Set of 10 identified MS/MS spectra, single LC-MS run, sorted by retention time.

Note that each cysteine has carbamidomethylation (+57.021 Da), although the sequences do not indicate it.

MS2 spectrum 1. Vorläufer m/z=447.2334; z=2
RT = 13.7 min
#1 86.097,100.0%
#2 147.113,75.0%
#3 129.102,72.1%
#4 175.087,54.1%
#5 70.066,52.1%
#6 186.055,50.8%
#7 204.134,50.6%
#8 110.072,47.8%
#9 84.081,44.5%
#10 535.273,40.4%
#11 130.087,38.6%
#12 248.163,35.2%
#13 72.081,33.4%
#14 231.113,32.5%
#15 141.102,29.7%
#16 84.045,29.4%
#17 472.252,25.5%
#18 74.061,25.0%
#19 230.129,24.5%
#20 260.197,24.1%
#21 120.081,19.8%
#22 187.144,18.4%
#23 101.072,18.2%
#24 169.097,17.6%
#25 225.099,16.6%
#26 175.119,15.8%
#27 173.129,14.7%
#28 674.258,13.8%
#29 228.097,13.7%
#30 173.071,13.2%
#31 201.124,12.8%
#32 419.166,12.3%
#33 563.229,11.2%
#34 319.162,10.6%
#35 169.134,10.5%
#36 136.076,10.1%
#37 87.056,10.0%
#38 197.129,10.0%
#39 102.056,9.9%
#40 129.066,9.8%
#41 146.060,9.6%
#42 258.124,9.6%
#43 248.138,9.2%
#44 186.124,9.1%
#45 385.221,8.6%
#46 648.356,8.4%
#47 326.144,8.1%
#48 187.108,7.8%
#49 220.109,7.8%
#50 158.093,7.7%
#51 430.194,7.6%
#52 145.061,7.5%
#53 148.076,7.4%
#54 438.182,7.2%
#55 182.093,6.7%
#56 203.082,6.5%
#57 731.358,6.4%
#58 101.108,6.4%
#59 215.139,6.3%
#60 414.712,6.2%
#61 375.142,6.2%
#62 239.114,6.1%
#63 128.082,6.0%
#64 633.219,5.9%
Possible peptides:
1. GSTIGTETK [firm, 99%]
PTMs: none
Formula: C36H64N10O16
Matched intensity: 40%
Protein's organism: Caenorhabditis elegans
Interpreted peaks:
* 74.06 = T immonium
* 84.05 = E-H2O immonium
* 84.08 = K-NH3 immonium
* 86.10 = L/I immonium
* 101.11 = K immonium
* 102.06 = E immonium
* 129.10 = y1-H2O
* 130.09 = y1-NH3
* 145.06 = b2
* 147.11 = y1
* 228.10 = b3-H2O
* 231.11 = y4-NH3++
* 248.16 = y2
* 535.27 = y5
* 648.36 = y6

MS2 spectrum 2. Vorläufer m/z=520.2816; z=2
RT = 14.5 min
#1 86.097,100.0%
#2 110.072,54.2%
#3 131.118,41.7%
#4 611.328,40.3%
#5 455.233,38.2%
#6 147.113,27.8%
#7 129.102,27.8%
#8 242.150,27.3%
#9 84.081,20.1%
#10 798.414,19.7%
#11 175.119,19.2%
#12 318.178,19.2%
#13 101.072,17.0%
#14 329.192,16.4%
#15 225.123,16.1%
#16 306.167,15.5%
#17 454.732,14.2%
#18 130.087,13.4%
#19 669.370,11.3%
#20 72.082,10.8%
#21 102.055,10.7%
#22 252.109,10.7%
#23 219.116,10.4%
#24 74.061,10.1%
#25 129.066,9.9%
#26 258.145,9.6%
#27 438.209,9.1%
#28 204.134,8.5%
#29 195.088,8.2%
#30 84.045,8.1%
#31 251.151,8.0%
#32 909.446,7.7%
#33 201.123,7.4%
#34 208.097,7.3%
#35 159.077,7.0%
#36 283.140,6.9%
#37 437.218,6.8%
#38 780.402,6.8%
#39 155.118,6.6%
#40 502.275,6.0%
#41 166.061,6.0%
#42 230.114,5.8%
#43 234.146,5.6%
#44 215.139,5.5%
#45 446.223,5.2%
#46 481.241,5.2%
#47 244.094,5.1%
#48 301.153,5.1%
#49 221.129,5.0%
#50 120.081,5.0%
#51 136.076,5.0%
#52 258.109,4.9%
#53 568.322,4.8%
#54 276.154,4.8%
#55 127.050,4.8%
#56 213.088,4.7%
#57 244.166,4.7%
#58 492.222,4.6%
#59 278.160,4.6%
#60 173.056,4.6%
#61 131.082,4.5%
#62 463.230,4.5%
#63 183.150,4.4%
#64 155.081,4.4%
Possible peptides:
1. LQETIHNGK [firm, 99%]
PTMs: none
Formula: C44H74N14O15
Matched intensity: 63%
Protein's organism: Caenorhabditis elegans
Interpreted peaks:
* 74.06 = T immonium
* 84.05 = E-H2O immonium
* 84.08 = K-NH3 immonium
* 86.10 = L/I immonium
* 101.07 = Q immonium
* 102.06 = E immonium
* 110.07 = H immonium
* 129.10 = y1-H2O
* 130.09 = y1-NH3
* 147.11 = y1
* 204.13 = y2
* 215.14 = int. TI
* 225.12 = b2-NH3
* 230.11 = int. QE-CO
* 242.15 = b2
* 251.15 = int. IH
* 252.11 = int. HN
* 258.11 = int. QE
* 276.15 = y5-NH3++
* 301.15 = y3-NH3
* 318.18 = y3
* 438.21 = y4-NH3
* 454.73 = y8-H2O++
* 455.23 = y4
* 481.24 = int. ETIH
* 568.32 = y5
* 669.37 = y6
* 780.40 = y7-H2O
* 798.41 = y7
* 909.45 = y8-NH3

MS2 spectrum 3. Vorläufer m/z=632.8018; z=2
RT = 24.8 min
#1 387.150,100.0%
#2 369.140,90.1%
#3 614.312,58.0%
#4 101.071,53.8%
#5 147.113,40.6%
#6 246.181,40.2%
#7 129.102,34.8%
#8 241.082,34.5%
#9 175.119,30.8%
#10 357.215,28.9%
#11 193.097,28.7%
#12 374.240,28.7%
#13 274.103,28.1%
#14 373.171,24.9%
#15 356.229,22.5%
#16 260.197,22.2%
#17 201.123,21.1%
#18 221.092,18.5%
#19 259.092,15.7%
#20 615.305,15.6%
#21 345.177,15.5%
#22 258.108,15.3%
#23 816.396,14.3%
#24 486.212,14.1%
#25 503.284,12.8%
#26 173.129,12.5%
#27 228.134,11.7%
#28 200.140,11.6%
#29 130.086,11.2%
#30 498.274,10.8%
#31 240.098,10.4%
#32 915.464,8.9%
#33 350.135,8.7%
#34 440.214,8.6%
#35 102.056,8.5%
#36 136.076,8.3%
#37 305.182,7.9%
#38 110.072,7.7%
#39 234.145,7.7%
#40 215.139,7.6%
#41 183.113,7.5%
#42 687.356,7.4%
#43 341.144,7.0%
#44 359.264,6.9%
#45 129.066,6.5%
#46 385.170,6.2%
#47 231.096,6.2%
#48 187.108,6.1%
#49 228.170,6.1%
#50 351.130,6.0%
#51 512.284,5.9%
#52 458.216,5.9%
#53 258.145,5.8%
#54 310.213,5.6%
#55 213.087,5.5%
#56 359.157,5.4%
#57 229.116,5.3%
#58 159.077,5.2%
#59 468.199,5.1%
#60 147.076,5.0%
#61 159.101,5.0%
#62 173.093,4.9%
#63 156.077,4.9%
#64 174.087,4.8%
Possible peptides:
1. GYEVEQQQQR [good, 90%]
PTMs: none
Formula: C52H81N17O20
Matched intensity: 17%
Protein's organism: Caenorhabditis elegans
Interpreted peaks:
* 101.07 = Q immonium
* 102.06 = E immonium
* 136.08 = Y immonium
* 175.12 = y1
* 193.10 = a2
* 221.09 = b2
* 350.14 = b3
* 687.36 = y5
* 816.40 = y6
* 915.46 = y7

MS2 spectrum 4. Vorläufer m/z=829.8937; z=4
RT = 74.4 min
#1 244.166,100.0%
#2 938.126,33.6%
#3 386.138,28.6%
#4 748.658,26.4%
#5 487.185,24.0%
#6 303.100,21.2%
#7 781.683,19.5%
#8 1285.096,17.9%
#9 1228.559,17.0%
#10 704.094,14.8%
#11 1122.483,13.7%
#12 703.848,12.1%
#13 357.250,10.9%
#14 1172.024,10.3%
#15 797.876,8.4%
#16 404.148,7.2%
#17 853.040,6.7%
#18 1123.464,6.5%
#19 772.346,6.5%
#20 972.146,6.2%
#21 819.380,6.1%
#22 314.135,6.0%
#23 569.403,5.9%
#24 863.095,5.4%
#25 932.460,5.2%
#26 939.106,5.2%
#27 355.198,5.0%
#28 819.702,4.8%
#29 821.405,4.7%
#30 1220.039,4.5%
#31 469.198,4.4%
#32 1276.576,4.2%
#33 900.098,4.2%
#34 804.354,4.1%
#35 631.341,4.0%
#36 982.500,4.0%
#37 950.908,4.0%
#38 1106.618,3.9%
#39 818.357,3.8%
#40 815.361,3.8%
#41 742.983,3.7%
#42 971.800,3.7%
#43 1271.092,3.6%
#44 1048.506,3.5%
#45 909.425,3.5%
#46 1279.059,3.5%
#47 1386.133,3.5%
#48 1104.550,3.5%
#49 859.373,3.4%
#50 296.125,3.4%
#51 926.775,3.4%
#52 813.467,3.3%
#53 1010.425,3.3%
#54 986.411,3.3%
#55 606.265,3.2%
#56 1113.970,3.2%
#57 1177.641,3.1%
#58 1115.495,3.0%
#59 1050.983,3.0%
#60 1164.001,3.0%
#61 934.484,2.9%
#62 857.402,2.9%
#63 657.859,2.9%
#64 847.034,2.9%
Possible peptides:
1. (+42.01)-METTPQNEHNEHQQQQHAGHVEDVLLPK [good, 90%]
PTMs: acetylation on the N-terminus
Formula: C139H214N44O49S
Matched intensity: 50%
Protein's organism: Caenorhabditis elegans
Interpreted peaks:
* 244.17 = y2
* 303.10 = b2
* 357.25 = y3
* 386.14 = b3-H2O
* 404.15 = b3
* 487.19 = b4-H2O
* 569.40 = y5
* 606.27 = int. PQNEH
* 657.86 = y12++
* 813.47 = y7
* 863.10 = y22+++
* 938.13 = y24+++
* 971.80 = y25+++
* 982.50 = y17++
* 1048.51 = y27+++
* 1106.62 = y10
* 1177.64 = y11
* 1285.10 = y22-H2O++

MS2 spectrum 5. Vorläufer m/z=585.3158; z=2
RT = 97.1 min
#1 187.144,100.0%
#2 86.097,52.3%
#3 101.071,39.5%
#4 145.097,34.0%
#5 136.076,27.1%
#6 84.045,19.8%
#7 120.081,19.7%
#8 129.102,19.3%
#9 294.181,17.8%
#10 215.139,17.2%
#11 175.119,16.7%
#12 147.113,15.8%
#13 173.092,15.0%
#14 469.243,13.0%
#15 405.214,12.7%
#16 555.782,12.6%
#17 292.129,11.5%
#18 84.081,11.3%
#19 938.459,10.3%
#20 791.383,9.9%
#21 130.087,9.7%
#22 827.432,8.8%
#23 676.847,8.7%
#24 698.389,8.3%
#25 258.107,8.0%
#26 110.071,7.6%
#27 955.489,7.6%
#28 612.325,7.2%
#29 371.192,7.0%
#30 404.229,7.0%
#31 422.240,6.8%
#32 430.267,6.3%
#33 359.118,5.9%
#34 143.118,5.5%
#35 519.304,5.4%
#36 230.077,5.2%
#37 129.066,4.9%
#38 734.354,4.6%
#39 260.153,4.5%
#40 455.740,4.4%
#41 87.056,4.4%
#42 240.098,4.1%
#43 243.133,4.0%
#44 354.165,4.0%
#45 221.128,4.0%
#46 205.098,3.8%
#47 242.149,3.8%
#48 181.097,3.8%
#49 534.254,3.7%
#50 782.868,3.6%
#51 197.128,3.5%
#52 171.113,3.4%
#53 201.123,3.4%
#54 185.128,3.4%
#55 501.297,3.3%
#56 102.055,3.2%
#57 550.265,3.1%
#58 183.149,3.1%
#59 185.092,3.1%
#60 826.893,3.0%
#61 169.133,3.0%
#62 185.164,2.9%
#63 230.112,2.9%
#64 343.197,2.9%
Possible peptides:
1. TLQEIYQFK [firm, 99%]
PTMs: none
Formula: C55H84N12O16
Matched intensity: 69%
Protein's organism: Caenorhabditis elegans
Interpreted peaks:
* 84.05 = E-H2O immonium
* 84.08 = K-NH3 immonium
* 86.10 = L/I immonium
* 101.07 = Q immonium
* 102.06 = E immonium
* 120.08 = F immonium
* 129.10 = y1-H2O
* 130.09 = y1-NH3
* 136.08 = Y immonium
* 147.11 = y1
* 187.14 = a2
* 197.13 = b2-H2O
* 215.14 = b2
* 230.11 = int. QE-CO
* 240.10 = int. QE-H2O
* 242.15 = int. LQ
* 243.13 = int. EI
* 258.11 = int. QE
* 292.13 = int. YQ
* 294.18 = y2
* 343.20 = b3
* 371.19 = int. LQE
* 404.23 = y3-H2O
* 405.21 = y3-NH3
* 422.24 = y3
* 469.24 = y7-H2O++
* 534.25 = int. QEIY
* 698.39 = y5
* 827.43 = y6
* 938.46 = y7-NH3
* 955.49 = y7

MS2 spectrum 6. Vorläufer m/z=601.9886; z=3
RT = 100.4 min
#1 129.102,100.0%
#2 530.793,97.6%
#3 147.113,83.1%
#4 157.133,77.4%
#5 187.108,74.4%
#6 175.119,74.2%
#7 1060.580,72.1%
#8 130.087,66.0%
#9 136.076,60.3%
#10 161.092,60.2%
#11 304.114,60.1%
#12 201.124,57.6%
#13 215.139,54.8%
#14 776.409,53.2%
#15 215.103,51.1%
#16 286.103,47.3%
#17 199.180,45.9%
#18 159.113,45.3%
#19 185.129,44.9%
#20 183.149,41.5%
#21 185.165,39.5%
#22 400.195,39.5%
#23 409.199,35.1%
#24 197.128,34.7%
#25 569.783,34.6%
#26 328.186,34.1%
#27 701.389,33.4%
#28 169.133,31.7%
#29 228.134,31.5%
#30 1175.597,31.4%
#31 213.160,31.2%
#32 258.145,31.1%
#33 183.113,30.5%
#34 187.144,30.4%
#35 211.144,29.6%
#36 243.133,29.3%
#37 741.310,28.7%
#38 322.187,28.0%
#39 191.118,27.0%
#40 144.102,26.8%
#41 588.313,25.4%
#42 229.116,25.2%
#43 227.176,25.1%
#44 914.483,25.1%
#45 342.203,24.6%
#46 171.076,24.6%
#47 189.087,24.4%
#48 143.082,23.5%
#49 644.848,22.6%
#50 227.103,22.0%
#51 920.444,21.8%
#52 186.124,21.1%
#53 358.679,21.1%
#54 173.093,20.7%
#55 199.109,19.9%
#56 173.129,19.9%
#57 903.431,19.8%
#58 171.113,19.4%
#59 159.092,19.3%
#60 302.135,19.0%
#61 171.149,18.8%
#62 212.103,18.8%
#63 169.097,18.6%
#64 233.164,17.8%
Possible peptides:
1. TSDVLLDPYRPGTLEK [good, 90%]
PTMs: none
Formula: C80H130N20O27
Matched intensity: 37%
Interpreted peaks:
* 129.10 = y1-H2O
* 130.09 = y1-NH3
* 136.08 = Y immonium
* 147.11 = y1
* 161.09 = a2
* 171.08 = b2-H2O
* 189.09 = b2
* 258.15 = y2-H2O
* 286.10 = b3-H2O
* 302.14 = int. SDV
* 304.11 = b3
* 328.19 = int. DVL
* 342.20 = int. LLD
* 530.79 = y9++
* 644.85 = y11++
* 701.39 = y12++
* 1060.58 = y9
* 1175.60 = y10

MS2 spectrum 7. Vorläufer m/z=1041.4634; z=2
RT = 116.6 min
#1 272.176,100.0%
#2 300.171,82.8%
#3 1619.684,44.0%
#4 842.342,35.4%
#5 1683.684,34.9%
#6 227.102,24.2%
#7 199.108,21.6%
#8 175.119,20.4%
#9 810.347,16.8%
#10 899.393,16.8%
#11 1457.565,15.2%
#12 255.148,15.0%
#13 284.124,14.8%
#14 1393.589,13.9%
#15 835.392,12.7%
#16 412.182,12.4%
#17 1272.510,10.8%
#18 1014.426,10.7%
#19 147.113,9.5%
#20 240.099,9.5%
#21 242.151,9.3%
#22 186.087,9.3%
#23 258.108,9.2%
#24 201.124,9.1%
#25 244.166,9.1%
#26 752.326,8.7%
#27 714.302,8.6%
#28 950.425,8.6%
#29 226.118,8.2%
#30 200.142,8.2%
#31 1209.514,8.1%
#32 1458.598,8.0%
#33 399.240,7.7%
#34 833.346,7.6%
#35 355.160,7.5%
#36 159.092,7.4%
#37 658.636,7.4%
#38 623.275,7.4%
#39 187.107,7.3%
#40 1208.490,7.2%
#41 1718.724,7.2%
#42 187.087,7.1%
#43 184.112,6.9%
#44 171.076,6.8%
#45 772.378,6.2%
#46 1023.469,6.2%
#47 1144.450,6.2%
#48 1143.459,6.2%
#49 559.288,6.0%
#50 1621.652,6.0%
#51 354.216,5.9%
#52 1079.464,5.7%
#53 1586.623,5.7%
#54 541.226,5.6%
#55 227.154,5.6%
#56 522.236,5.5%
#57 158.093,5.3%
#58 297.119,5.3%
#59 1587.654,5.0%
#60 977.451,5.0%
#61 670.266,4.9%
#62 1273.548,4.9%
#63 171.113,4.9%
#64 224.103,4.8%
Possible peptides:
1. WIVPEGQEEDFETAM(+15.99)ER [firm, 99%]
PTMs: oxidation on M15
Formula: C90H132N22O33S
Matched intensity: 74%
Protein's organism: Caenorhabditis elegans
Interpreted peaks:
* 158.09 = y1-NH3
* 159.09 = W immonium
* 175.12 = y1
* 186.09 = int. GQ
* 199.11 = int. PE-CO
* 227.10 = int. PE
* 240.10 = int. QE-H2O
* 258.11 = int. QE
* 272.18 = a2
* 284.12 = int. PEG
* 300.17 = b2
* 399.24 = b3
* 412.18 = int. PEGQ
* 522.24 = y4
* 541.23 = int. PEGQE
* 559.29 = y5-CH4SO
* 623.28 = y5
* 670.27 = int. PEGQEE
* 752.33 = y6
* 810.35 = y14-CH4SO++
* 833.35 = y14-H2O++
* 835.39 = y7-CH4SO
* 842.34 = y14++
* 899.39 = y7
* 950.43 = y8-CH4SO
* 1014.43 = y8
* 1079.46 = y9-CH4SO
* 1143.46 = y9
* 1272.51 = y10
* 1393.59 = y12-CH4SO
* 1457.57 = y12
* 1586.62 = y13
* 1619.68 = y14-CH4SO
* 1683.68 = y14

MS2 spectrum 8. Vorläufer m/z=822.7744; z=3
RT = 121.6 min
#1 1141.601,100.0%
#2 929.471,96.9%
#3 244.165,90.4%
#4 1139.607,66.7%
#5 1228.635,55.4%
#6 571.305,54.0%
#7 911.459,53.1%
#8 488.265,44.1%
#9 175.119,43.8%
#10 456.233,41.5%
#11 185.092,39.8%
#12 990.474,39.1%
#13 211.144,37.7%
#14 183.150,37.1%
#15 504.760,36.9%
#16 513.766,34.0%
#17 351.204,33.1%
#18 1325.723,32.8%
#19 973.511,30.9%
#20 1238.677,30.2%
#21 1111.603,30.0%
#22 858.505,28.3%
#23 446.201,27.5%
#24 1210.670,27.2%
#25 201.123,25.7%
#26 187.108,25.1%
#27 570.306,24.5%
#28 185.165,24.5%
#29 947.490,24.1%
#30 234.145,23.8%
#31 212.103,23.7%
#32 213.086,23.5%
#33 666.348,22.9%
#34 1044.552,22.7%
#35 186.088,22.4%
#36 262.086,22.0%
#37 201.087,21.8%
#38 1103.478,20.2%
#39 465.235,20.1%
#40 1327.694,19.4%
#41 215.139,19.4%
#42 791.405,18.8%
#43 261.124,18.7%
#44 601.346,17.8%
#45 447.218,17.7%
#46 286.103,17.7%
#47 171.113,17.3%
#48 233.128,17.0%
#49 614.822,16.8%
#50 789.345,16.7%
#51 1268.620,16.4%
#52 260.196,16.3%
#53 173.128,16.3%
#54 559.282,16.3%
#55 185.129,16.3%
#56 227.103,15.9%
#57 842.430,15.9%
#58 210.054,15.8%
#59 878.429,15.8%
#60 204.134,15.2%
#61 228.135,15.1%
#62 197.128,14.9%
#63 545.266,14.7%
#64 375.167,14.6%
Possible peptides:
1. ESTRPISASPLVSPADGTVLHFGK [firm, 99%]
PTMs: none
Formula: C109H176N30O35
Matched intensity: 54%
Protein's organism: Caenorhabditis elegans
Interpreted peaks:
* 173.13 = int. IS-CO
* 183.15 = int. PI-CO
* 185.09 = int. SP
* 187.11 = y2-NH3
* 201.12 = int. IS
* 204.13 = y2
* 211.14 = int. PI
* 351.20 = y3
* 456.23 = b9-H2O++
* 465.24 = b9++
* 488.27 = y4
* 504.76 = b10-H2O++
* 513.77 = b10++
* 570.31 = b11++
* 571.31 = y11++
* 601.35 = y5
* 614.82 = y12++
* 842.43 = b8
* 911.46 = b9-H2O
* 929.47 = b9
* 973.51 = y9
* 1044.55 = y10
* 1139.61 = b11
* 1141.60 = y11
* 1228.64 = y12
* 1238.68 = b12
* 1327.69 = y13

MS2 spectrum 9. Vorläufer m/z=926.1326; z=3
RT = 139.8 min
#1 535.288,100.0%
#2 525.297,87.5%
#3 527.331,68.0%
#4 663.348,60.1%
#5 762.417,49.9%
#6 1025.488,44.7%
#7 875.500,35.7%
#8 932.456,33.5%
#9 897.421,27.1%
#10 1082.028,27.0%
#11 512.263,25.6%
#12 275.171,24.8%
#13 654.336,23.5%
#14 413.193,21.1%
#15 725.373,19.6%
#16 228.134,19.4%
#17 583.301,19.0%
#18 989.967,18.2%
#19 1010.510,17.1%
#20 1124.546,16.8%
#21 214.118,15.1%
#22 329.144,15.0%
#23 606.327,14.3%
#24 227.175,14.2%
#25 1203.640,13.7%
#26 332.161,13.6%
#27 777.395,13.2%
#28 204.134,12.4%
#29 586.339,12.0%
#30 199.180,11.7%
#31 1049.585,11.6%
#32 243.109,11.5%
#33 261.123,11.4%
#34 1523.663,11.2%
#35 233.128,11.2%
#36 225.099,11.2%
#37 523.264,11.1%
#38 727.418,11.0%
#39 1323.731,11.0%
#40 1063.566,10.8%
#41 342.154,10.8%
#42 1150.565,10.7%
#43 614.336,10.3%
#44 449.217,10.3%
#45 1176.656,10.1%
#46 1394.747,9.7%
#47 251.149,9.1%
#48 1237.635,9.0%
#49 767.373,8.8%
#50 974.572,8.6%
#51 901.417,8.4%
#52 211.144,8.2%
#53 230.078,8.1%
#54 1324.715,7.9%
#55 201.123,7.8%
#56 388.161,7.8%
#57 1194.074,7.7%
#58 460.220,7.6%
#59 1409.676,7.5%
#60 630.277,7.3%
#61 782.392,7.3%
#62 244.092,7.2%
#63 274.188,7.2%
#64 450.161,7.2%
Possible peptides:
1. ILYSHLADYFPEYDGPPRDPIAAR [good, 90%]
PTMs: none
Formula: C129H186N32O37
Matched intensity: 33%
Protein's organism: Caenorhabditis elegans
Interpreted peaks:
* 199.18 = a2
* 227.18 = b2
* 388.16 = int. YSH
* 525.30 = y10++
* 527.33 = y5
* 586.34 = a5
* 614.34 = b5
* 727.42 = b6
* 777.40 = y14++
* 932.46 = y16++
* 989.97 = b17++
* 1025.49 = y18++
* 1049.59 = y10
* 1082.03 = y19++
* 1150.57 = y20++
* 1194.07 = y21++

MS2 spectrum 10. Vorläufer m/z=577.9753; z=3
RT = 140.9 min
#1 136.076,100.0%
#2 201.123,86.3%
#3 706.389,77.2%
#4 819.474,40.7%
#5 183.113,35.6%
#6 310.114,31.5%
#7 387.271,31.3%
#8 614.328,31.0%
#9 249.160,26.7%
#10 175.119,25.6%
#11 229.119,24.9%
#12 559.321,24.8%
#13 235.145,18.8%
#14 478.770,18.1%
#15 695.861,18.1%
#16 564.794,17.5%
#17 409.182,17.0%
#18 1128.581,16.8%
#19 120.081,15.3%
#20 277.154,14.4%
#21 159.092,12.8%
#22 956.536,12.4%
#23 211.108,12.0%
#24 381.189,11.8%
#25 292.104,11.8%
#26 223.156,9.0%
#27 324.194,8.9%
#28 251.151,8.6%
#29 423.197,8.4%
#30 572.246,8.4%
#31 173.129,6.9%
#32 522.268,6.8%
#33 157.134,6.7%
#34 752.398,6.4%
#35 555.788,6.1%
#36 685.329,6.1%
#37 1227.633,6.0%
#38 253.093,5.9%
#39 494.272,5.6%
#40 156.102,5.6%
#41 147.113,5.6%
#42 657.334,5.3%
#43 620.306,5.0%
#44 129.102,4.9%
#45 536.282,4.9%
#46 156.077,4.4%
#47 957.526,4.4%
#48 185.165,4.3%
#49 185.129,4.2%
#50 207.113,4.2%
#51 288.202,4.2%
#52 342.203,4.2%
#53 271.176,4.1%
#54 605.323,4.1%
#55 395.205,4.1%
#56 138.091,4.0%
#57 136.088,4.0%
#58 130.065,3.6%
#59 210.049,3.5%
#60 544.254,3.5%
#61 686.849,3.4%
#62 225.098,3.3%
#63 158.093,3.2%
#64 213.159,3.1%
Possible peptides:
1. EVLYVGDHIFGDVLR [firm, 99%]
PTMs: none
Formula: C80H122N20O23
Matched intensity: 78%
Protein's organism: Caenorhabditis elegans
Interpreted peaks:
* 120.08 = F immonium
* 136.08 = Y immonium
* 158.09 = y1-NH3
* 175.12 = y1
* 185.17 = int. VL-CO
* 201.12 = a2
* 211.11 = b2-H2O
* 213.16 = int. VL
* 223.16 = int. HI-CO
* 225.10 = int. DH-CO
* 229.12 = b2
* 249.16 = int. LY-CO
* 251.15 = int. HI
* 253.09 = int. DH
* 271.18 = y2-NH3
* 277.15 = int. LY
* 288.20 = y2
* 310.11 = int. GDH
* 324.19 = b3-H2O
* 342.20 = b3
* 387.27 = y3
* 409.18 = int. VGDH
* 423.20 = int. GDHI
* 478.77 = y8++
* 536.28 = y9++
* 555.79 = y10-H2O++
* 559.32 = y5
* 564.79 = y10++
* 605.32 = y11-H2O++
* 614.33 = y11++
* 686.85 = y12-H2O++
* 695.86 = y12++
* 706.39 = y6
* 752.40 = y13++
* 819.47 = y7
* 956.54 = y8
* 1128.58 = y10

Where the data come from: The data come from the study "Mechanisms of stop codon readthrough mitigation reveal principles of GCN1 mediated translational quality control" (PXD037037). Species listed for the study: Caenorhabditis elegans and Homo sapiens. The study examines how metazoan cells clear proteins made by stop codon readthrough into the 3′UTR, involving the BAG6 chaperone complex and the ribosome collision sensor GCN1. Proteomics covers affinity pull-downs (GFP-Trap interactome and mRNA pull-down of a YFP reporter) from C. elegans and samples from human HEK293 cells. The proteins underwent trypsin digestion. Instrument used: Q Exactive HF. Fragmentation used: HCD.